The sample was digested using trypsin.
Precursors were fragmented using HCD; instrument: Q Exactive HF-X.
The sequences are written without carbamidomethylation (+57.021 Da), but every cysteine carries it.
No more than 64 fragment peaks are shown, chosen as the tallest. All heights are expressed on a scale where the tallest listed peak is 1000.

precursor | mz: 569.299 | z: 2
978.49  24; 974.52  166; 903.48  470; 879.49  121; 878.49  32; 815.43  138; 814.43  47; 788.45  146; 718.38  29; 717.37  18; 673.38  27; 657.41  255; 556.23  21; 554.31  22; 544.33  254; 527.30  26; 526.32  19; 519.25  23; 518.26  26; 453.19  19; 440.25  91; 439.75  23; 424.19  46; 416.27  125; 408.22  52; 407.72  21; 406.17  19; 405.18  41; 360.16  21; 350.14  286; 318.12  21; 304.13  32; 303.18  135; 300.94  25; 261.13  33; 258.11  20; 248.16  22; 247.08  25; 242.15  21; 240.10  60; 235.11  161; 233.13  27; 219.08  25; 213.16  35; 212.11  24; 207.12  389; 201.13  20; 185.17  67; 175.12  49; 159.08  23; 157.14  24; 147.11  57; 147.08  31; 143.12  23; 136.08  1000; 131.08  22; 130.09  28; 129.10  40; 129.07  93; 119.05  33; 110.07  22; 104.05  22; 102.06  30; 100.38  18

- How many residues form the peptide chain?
  10 residues in total.

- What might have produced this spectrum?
  YADMLQIGAR
P(correct): 99%

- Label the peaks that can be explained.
  y1 = 175.12 | y3 = 303.18 | y4 = 416.27 | y5 = 544.33 | y6 = 657.41 | y7 = 788.45 | y8 = 903.48 | y9 = 974.52 | b2 = 235.11 | b3 = 350.14 | y5-NH3 = 527.30 | a2 = 207.12 | internal GA = 129.07 | internal DM-CO = 219.08 | internal LQ = 242.15 | internal DM = 247.08 | internal ADM = 318.12 | internal DML = 360.16 | immonium M = 104.05 | immonium Y = 136.08

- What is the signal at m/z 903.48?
  m/z 903.48 is assigned as y8, that is, the last 8 residues (DMLQIGAR), charge 1+.

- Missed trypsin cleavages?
  No missed sites.